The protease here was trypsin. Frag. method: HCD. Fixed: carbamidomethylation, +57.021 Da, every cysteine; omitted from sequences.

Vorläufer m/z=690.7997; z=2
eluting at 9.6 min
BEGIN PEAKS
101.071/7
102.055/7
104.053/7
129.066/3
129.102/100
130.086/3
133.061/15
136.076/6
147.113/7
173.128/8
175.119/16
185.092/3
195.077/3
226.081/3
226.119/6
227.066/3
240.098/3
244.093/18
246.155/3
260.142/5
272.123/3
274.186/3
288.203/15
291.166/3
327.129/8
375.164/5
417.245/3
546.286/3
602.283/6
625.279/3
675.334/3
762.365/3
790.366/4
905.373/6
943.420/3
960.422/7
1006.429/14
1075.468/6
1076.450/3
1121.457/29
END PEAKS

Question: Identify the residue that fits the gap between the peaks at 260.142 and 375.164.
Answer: Delta = 115.022; match: aspartate (D) (residue mass 115.027).

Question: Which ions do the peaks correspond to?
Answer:
mz,ion
102.055,imm E
104.053,imm M
175.119,y(1)
260.142,b(2)
288.203,y(2)
375.164,b(3)
417.245,y(3)
546.286,y(4)
625.279,y(10)^2+
675.334,y(5)
790.366,y(6)
905.373,y(7)
1006.429,y(8)
1121.457,y(9)

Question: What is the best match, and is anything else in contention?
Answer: MKDTDN[+0.9840]EEEIR (confident, 99%)

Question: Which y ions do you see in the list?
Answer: y1, y2, y3, y4, y5, y6, y7, y8, y9 and y10.